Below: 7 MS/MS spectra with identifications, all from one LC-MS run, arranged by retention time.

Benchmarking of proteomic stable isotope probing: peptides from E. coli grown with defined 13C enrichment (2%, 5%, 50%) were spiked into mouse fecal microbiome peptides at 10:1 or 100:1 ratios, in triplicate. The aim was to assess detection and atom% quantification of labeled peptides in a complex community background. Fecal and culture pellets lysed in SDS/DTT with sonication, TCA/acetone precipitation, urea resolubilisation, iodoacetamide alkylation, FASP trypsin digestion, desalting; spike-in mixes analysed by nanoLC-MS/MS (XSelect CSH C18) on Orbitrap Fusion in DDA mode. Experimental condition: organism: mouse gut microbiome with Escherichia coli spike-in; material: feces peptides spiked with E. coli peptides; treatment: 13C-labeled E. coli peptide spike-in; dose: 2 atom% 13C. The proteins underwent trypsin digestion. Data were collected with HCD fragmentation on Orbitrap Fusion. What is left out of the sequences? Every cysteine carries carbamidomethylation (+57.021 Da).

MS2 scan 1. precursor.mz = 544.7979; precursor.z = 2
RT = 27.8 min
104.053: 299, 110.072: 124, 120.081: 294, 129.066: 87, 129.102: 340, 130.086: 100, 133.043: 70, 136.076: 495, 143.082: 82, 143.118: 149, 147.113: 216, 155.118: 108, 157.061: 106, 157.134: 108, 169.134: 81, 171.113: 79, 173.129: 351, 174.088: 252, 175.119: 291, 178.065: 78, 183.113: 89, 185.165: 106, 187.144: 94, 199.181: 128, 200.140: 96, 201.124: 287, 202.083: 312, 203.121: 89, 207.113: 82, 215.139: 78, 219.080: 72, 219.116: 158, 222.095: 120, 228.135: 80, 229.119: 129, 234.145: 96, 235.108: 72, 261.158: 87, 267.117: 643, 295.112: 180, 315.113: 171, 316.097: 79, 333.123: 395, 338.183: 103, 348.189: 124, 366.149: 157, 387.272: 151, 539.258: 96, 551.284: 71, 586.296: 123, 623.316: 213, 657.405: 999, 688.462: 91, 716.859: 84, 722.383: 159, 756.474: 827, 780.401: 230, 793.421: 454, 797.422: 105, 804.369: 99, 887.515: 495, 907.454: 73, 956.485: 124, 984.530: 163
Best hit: NAM[Oxidation]VAAGALVR (very likely)
Elemental formula: C45H81N15O14S
Calculated monoisotopic mass: 1087.5808 Da
Error: +0.4 ppm
Matched peaks: y7 (657.405) | y8 (756.474) | b3 (333.123) | imm(M) (104.053) | y1 (175.119) | b3-18 (315.113) | y3 (387.272) | b3-17 (316.097)
Further peaks fit a co-eluting peptide: MYAVFQSGGK, 2+, precursor 544.27. Ions: y1 (147.113) | y3 (261.158) | b2 (295.112) | y4 (348.189) | b3 (366.149) | y6 (623.316) | y7 (722.383) | y8 (793.421) | y9 (956.485)

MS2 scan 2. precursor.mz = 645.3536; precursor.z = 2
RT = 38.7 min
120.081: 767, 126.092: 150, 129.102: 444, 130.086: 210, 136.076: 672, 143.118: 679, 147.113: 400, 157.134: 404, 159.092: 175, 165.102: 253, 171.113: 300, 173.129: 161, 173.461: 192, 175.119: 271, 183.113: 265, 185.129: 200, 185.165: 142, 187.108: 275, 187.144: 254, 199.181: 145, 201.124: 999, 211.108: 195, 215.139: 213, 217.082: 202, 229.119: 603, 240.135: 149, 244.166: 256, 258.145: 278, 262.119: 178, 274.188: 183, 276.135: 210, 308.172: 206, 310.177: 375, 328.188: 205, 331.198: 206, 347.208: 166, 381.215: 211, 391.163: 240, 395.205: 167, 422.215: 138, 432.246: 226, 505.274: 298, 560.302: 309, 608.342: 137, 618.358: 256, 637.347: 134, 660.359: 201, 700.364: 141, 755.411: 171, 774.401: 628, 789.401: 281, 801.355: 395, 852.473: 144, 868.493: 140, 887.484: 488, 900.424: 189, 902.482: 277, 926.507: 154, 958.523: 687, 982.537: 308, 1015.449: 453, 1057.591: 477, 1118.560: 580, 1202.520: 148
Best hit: LGHNLFGLYQK (near certain)
Elemental formula: C61H92N16O15
Calculated monoisotopic mass: 1288.6928 Da
Error: -0.1 ppm
Matched peaks: imm(F) (120.081) | a2 (143.118) | imm(Y) (136.076) | y1-18 (129.102) | y1 (147.113) | y9^2+ (560.302) | y8 (982.537) | b2 (171.113) | y2-17 (258.145) | y1-17 (130.086) | b3 (308.172) | y6 (755.411) | b8 (852.473) | y7 (868.493) | b4 (422.215) | y5 (608.342)
Further peaks fit a co-eluting peptide: FQDVGSFDYGR, 2+, precursor 645.79. Ions: y1 (175.119) | b2 (276.135) | b3 (391.163) | y3 (395.205) | y7 (801.355) | y8 (900.424) | y9 (1015.449)

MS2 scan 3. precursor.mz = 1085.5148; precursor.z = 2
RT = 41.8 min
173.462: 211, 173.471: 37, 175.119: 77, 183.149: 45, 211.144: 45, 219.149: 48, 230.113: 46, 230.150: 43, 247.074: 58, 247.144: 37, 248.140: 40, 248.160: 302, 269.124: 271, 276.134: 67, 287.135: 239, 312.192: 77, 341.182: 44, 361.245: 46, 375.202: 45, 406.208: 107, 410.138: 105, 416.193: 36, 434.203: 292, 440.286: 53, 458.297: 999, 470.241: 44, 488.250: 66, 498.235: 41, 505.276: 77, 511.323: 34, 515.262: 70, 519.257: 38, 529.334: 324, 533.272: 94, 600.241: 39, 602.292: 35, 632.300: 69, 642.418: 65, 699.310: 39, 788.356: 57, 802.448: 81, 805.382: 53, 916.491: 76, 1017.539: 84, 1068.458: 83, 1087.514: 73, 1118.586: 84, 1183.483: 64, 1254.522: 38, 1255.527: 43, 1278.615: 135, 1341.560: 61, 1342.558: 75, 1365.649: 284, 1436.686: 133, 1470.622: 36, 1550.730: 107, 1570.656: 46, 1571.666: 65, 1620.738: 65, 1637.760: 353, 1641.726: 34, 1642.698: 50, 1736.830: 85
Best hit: GTQFVSNASCTTNCLAPITK (near certain)
Elemental formula: C90H148N26O32S2
Calculated monoisotopic mass: 2169.0194 Da
Error: -2.0 ppm
Matched peaks: y4 (458.297) | y15 (1637.760) | y5 (529.334) | y2 (248.160) | b4 (434.203) | y12 (1365.649) | b3-18 (269.124) | b3 (287.135) | y11 (1278.615) | y13 (1436.686) | a4 (406.208) | y14 (1550.730) | b5 (533.272) | y16 (1736.830) | y9 (1017.539) | y10 (1118.586) | y7 (802.448) | a5 (505.276) | internal PIT (312.192) | y8 (916.491) | b5-18 (515.262) | internal QF (276.134) | y15-17 (1620.738) | y6 (642.418) | b8-17 (788.356) | y4-18 (440.286) | b8 (805.382) | internal FV-28 (219.149) | internal TQ (230.113) | y3 (361.245) | internal QFV (375.202) | internal PI-28 (183.149) | internal PI (211.144) | y2-18 (230.150) | internal QF-28 (248.140) | internal FV (247.144) | b4-18 (416.193) | b6-18 (602.292) | y5-18 (511.323)

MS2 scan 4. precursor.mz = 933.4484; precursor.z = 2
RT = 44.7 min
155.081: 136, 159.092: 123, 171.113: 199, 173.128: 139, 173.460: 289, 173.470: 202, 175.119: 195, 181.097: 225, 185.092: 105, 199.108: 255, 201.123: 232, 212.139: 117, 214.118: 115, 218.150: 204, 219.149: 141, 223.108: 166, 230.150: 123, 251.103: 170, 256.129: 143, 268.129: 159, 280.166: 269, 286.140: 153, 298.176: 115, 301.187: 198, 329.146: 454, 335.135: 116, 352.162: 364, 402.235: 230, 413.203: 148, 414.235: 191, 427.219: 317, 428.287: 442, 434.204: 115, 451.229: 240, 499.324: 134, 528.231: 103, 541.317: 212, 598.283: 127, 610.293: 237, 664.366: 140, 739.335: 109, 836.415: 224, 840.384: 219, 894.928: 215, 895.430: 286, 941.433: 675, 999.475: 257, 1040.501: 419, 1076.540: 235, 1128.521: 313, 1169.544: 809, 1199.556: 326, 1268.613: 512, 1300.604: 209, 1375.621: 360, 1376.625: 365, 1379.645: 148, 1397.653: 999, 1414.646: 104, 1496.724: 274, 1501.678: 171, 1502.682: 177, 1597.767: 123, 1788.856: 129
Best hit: GNPTVEVEVTTESGSFGR (near certain)
Elemental formula: C78H124N22O31
Calculated monoisotopic mass: 1864.8803 Da
Error: +1.1 ppm
Matched peaks: y13 (1397.653) | y11 (1169.544) | y9 (941.433) | y12 (1268.613) | y10 (1040.501) | b4-18 (352.162) | internal PTVE (427.219) | y14 (1496.724) | internal PTV-18 (280.166) | b5-18 (451.229) | y6 (610.293) | y8 (840.384) | y1 (175.119) | y13-18 (1379.645) | b6 (598.283) | y15 (1597.767) | internal PTV (298.176) | y7 (739.335)
Further peaks fit a co-eluting peptide: YSISNTAEYGDYVTGPK, 2+, precursor 932.93. Ions: b2 (251.103) | y3 (301.187) | y4 (402.235) | y6 (664.366) | y8 (836.415) | y9 (999.475) | y10 (1128.521) | y11 (1199.556) | y12 (1300.604) | y13 (1414.646) | y14 (1501.678)

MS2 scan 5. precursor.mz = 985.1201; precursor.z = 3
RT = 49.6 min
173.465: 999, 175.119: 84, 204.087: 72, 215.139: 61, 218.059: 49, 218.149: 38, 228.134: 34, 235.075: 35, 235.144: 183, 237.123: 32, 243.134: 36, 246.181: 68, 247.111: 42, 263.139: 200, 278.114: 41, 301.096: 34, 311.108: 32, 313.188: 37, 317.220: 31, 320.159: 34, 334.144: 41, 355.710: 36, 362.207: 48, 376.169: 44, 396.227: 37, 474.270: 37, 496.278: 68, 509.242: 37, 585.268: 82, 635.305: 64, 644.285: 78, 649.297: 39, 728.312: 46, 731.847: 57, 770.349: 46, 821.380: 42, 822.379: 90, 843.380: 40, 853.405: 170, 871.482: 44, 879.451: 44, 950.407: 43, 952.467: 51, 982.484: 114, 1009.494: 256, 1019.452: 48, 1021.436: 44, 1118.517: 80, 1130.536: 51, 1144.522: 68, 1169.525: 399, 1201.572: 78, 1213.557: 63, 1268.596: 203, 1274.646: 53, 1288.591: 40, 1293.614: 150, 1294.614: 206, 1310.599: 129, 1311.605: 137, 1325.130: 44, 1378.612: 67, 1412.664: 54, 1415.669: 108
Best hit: YVVM[Oxidation]SAPSKDDTPMFVCGVNQDSYVK (very likely)
Elemental formula: C128H197N31O43S3
Calculated monoisotopic mass: 2952.3344 Da
Error: +1.4 ppm
Matched peaks: y10 (1169.525) | y9 (1009.494) | y11 (1268.596) | b2 (263.139) | a2 (235.144) | y7 (853.405) | b12 isotope (1311.605) | b12 (1310.599) | y12 (1415.669) | y14^2+ (822.379) | y10^2+ (585.268) | internal PSKDDT (644.285) | y2 (246.181) | y4 (496.278) | y8 (952.467) | b3 (362.207) | internal PMF (376.169) | internal VM[Oxidation]S (334.144) | b15^2+ (843.380) | b6-18 (649.297) | internal PSK (313.188) | b4 (509.242)

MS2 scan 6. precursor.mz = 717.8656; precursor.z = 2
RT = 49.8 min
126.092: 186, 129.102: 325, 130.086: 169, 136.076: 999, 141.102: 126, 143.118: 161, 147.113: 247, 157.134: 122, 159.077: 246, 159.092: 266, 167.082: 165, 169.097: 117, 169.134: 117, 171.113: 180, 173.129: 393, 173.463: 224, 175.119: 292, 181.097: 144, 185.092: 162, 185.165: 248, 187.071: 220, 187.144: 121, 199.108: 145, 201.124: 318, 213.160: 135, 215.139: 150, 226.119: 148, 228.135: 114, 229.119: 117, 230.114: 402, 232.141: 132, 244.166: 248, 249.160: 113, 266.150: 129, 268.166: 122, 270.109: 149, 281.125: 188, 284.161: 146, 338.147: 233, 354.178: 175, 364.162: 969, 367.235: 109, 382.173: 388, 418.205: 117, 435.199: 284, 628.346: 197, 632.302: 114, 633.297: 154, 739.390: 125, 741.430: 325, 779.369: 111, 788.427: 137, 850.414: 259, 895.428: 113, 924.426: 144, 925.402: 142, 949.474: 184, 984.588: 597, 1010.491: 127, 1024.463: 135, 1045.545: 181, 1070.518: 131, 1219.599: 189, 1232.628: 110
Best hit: TTPSVVAFVDGGER (very likely)
Elemental formula: C62H99N17O22
Calculated monoisotopic mass: 1433.7151 Da
Error: +1.1 ppm
Matched peaks: y1 (175.119) | y8 (850.414) | y9 (949.474) | b2-18 (185.092) | y4 (418.205) | y6 (632.302) | y7 (779.369) | y12 (1232.628)

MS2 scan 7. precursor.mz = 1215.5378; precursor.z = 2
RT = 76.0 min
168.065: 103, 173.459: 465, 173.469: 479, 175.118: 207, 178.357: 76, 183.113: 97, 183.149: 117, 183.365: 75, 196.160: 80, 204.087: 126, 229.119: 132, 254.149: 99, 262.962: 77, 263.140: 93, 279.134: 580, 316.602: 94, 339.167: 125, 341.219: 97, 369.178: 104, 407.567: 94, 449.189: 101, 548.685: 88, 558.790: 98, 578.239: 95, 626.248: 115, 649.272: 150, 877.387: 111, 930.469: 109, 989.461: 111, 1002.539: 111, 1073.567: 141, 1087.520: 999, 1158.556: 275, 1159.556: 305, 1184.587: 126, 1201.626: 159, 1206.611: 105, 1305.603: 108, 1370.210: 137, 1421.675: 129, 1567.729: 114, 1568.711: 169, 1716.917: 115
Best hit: ELNDNGGYFDFAPLDLAENCR (very likely)
Elemental formula: C105H152N28O37S
Calculated monoisotopic mass: 2429.0594 Da
Error: +0.7 ppm
Matched peaks: y9 (1087.520) | y10 isotope (1159.556) | y10 (1158.556) | y1 (175.118) | y5 (649.272) | b3-18 (339.167) | b6-17 (626.248) | y13 (1567.729) | y7 (877.387) | y11 (1305.603) | y3 (449.189) | y4 (578.239)